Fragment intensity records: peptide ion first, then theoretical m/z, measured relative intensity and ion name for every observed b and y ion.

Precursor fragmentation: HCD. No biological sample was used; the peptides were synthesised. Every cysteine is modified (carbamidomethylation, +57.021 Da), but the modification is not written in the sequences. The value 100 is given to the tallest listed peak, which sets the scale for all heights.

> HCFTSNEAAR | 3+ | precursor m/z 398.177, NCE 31
175.119=81 [y1]  246.156=90 [y2]
273.610=14 [b4(2+)]  298.097=100 [b2]
317.193=87 [y3]  445.165=36 [b3]
446.236=40 [y4]  546.213=9 [b4]
560.279=32 [y5]  647.311=13 [y6]

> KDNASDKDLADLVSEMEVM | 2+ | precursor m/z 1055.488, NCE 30
150.058=9 [y1]  244.129=8 [b2]
249.127=18 [y2]  358.172=3 [b3]
378.169=6 [y3]  429.209=6 [b4]
509.210=7 [y4]  516.241=6 [b5]
529.759=3 [b10(2+)]  587.273=6 [b11(2+)]
631.268=14 [b6]  643.815=14 [b12(2+)]
693.349=27 [b13(2+)]  725.284=4 [y6]
736.865=12 [b14(2+)]  759.363=13 [b7]
801.386=43 [b15(2+)]  866.907=38 [b16(2+)]
874.390=9 [b8]  931.428=100 [b17(2+)]
980.962=39 [b18(2+)]  987.474=15 [b9]
1058.511=14 [b10]  1173.538=19 [b11]
1286.622=13 [b12]  1385.691=23 [b13]

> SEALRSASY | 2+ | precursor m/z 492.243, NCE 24
182.081=54 [y1]  217.082=100 [b2]
269.113=49 [y2]  288.119=28 [b3]
340.150=1 [y3]  358.190=4 [b7(2+)]
384.206=10 [y7(2+)]  401.203=4 [b4]
401.706=11 [b8(2+)]  427.182=3 [y4]
448.727=3 [y8(2+)]  557.304=8 [b5]
583.283=17 [y5]  644.336=3 [b6]
696.367=20 [y6]  715.373=30 [b7]
767.405=86 [y7]  802.405=32 [b8]
896.447=2 [y8]

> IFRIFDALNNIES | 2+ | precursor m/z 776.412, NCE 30
106.050=7 [y1]  235.092=11 [y2]
261.160=6 [b2]  417.261=12 [b3]
432.242=7 [b7(2+)]  488.784=9 [b8(2+)]
530.345=7 [b4]  545.806=25 [b9(2+)]
602.827=64 [b10(2+)]  659.369=33 [b11(2+)]
677.413=20 [b5]  792.440=36 [b6]
863.477=53 [b7]  976.561=63 [b8]
1090.604=50 [b9]  1204.647=100 [b10]
1291.664=3 [y11]  1317.731=23 [b11]

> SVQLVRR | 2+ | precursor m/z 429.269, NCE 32
175.119=100 [y1]  187.108=24 [b2]
315.166=18 [b3]  331.220=6 [y2]
336.219=25 [y5(2+)]  385.753=8 [y6(2+)]
428.250=7 [b4]  430.288=6 [y3]
543.373=11 [y4]  671.431=18 [y5]
683.420=19 [b6]

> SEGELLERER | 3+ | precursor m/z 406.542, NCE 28
175.119=3 [y1]  217.082=8 [b2]
230.635=2 [y3(2+)]  295.156=1 [y4(2+)]
351.698=3 [y5(2+)]  408.240=9 [y6(2+)]
472.762=4 [y7(2+)]  501.272=100 [y8(2+)]
565.794=13 [y9(2+)]

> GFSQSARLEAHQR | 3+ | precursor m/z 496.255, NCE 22
205.097=11 [b2]  490.773=7 [y8(2+)]
534.289=22 [y9(2+)]  598.318=19 [y10(2+)]
641.834=100 [y11(2+)]

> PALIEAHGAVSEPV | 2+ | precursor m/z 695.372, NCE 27
118.086=2 [y1]  169.097=7 [b2]
215.139=100 [y2]  282.181=6 [b3]
344.182=2 [y3]  395.265=2 [b4]
430.735=3 [b9(2+)]  431.214=1 [y4]
480.269=4 [b10(2+)]  523.785=3 [b11(2+)]
524.308=2 [b5]  588.306=7 [b12(2+)]
595.345=1 [b6]  636.833=7 [b13(2+)]
732.404=4 [b7]  789.425=2 [b8]
860.462=7 [b9]  866.437=1 [y9]
959.531=13 [b10]  995.479=2 [y10]
1046.563=4 [b11]  1108.563=2 [y11]
1175.605=40 [b12]  1221.647=2 [y12]

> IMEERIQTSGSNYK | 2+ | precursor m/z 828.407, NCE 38
147.113=96 [y1]  245.132=19 [b2]
310.176=100 [y2]  374.174=8 [b3]
424.219=15 [y3]  511.251=10 [y4]
568.273=10 [y5]  641.823=10 [y11(2+)]
655.305=10 [y6]  659.318=36 [b5]
755.354=11 [b13(2+)]  756.352=14 [y7]
772.402=17 [b6]  884.411=8 [y8]
900.461=30 [b7]  1001.508=27 [b8]
1088.541=16 [b9]  1145.562=15 [b10]
1232.594=28 [b11]  1282.639=6 [y11]
1346.637=72 [b12]  1411.681=12 [y12]

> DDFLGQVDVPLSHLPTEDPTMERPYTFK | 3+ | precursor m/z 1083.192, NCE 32
147.113=3 [y1]  231.061=27 [b2]
294.181=3 [y2]  378.130=100 [b3]
491.214=25 [b4]  548.235=10 [b5]
635.318=28 [y10(2+)]  655.345=9 [y5]
676.294=12 [b6]  757.353=3 [y12(2+)]
775.362=10 [b7]  811.446=8 [y6]
856.403=18 [y14(2+)]  890.389=3 [b8]
912.945=10 [y15(2+)]  940.489=4 [y7]
981.475=12 [y16(2+)]  1024.991=11 [y17(2+)]
1071.529=5 [y8]  1081.533=3 [y18(2+)]
1130.059=63 [y19(2+)]  1172.577=2 [y9]
1179.594=30 [y20(2+)]  1237.107=25 [y21(2+)]
1269.630=86 [y10]  1286.626=17 [b12]
1350.671=5 [y23(2+)]  1379.181=32 [y24(2+)]
1384.657=10 [y11]  1423.685=2 [b13]
1435.723=5 [y25(2+)]  1513.699=3 [y12]
1711.800=68 [y14]  1824.884=9 [y15]
1961.943=4 [y16]

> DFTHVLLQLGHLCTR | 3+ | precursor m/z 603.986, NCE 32
175.119=16 [y1]  263.103=28 [b2]
276.167=6 [y2]  343.674=43 [y5(2+)]
372.185=21 [y6(2+)]  413.727=11 [b7(2+)]
428.727=14 [y7(2+)]  436.197=37 [y3]
477.756=5 [b8(2+)]  492.756=14 [y8(2+)]
501.209=33 [b4]  549.281=85 [y4]
600.278=34 [b5]  605.840=48 [y10(2+)]
631.338=8 [b11(2+)]  655.374=60 [y11(2+)]
686.340=33 [y5]  713.362=37 [b6]
723.904=38 [y12(2+)]  743.362=100 [y6]
774.427=24 [y13(2+)]  826.446=30 [b7]
856.446=45 [y7]  954.504=29 [b8]
984.504=19 [y8]  1097.588=8 [y9]
1124.610=6 [b10]  1210.672=15 [y10]

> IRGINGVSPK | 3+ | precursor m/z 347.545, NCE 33
147.113=40 [y1]  164.111=1 [b3(2+)]
166.102=2 [y3(2+)]  244.166=94 [y2]
270.192=14 [b2]  306.185=1 [b6(2+)]
327.214=26 [b3]  331.198=100 [y3]
430.266=5 [y4]  440.298=40 [b4]
487.287=22 [y5]  554.341=9 [b5]
601.330=5 [y6]  611.362=33 [b6]